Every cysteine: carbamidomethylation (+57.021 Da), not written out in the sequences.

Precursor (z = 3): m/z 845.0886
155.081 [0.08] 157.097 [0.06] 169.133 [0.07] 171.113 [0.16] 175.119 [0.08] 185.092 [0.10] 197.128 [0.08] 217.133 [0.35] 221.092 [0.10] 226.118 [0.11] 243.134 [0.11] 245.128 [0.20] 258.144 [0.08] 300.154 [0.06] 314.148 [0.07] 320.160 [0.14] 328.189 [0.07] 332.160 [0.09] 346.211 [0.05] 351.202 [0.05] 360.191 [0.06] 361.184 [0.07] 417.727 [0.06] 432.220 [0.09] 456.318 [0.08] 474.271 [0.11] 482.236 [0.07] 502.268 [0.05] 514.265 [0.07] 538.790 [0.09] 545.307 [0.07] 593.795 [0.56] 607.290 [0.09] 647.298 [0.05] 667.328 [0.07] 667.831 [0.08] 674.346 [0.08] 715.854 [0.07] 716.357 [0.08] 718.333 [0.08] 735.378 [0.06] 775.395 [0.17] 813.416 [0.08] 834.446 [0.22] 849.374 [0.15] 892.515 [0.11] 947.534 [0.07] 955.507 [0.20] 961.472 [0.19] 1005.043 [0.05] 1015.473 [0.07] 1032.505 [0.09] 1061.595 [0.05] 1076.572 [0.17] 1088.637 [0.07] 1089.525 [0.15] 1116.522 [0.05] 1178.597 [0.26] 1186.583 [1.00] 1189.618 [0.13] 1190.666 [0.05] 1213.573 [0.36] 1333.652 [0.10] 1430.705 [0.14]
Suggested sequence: VASHSPVGVIELMPTSDGELYGFK [high, 99%]
Modified residues: none; Matched intensity: 24%; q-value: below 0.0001; Protein match: Ornithine cyclodeaminase (arcB, Q5LRK6); Neutral mass: 2532.244 Da
Interpreted peaks:
155.081 [0.08] [?] 157.097 [0.06] [?] 169.133 [0.07] [?] 171.113 [0.16] [b(2)] 175.119 [0.08] [?] 185.092 [0.10] [?] 197.128 [0.08] [?] 217.133 [0.35] [?] 221.092 [0.10] [?] 226.118 [0.11] [?] 243.134 [0.11] [?] 245.128 [0.20] [?] 258.144 [0.08] [b(3)] 300.154 [0.06] [int GEL] 314.148 [0.07] [?] 320.160 [0.14] [?] 328.189 [0.07] [?] 332.160 [0.09] [?] 346.211 [0.05] [?] 351.202 [0.05] [y(3)] 360.191 [0.06] [?] 361.184 [0.07] [?] 417.727 [0.06] [b(9)++] 432.220 [0.09] [?] 456.318 [0.08] [?] 474.271 [0.11] [b(10)++] 482.236 [0.07] [b(5)] 502.268 [0.05] [?] 514.265 [0.07] [y(4)] 538.790 [0.09] [b(11)++] 545.307 [0.07] [?] 593.795 [0.56] [?] 607.290 [0.09] [y(11)++] 647.298 [0.05] [?] 667.328 [0.07] [?] 667.831 [0.08] [?] 674.346 [0.08] [?] 715.854 [0.07] [?] 716.357 [0.08] [?] 718.333 [0.08] [?] 735.378 [0.06] [b(8)] 775.395 [0.17] [?] 813.416 [0.08] [y(7)] 834.446 [0.22] [b(9)] 849.374 [0.15] [?] 892.515 [0.11] [?] 947.534 [0.07] [b(10)] 955.507 [0.20] [?] 961.472 [0.19] [?] 1005.043 [0.05] [?] 1015.473 [0.07] [y(9)] 1032.505 [0.09] [?] 1061.595 [0.05] [?] 1076.572 [0.17] [b(11)] 1088.637 [0.07] [?] 1089.525 [0.15] [?] 1116.522 [0.05] [y(10)] 1178.597 [0.26] [?] 1186.583 [1.00] [?] 1189.618 [0.13] [?] 1190.666 [0.05] [?] 1213.573 [0.36] [y(11)] 1333.652 [0.10] [?] 1430.705 [0.14] [?]
Probable co-eluting peptide: GLSPFPGAWTEIAGER, 2+, precursor 844.43. Ions: 175.119 (y(1)), 361.184 (y(3)), 432.220 (y(4)), 502.268 (b(5)), 545.307 (y(5)), 674.346 (y(6)), 775.395 (y(7)), 961.472 (y(8)), 1032.505 (y(9)), 1089.525 (y(10)), 1186.583 (y(11)), 1333.652 (y(12)), 1430.705 (y(13))

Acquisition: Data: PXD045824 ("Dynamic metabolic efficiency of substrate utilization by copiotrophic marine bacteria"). Species listed for the study: Alteromonas macleodii and Ruegeria pomeroyi DSS-3. The protein sample was treated with trypsin for digestion. For these measurements the instrument was Orbitrap Fusion.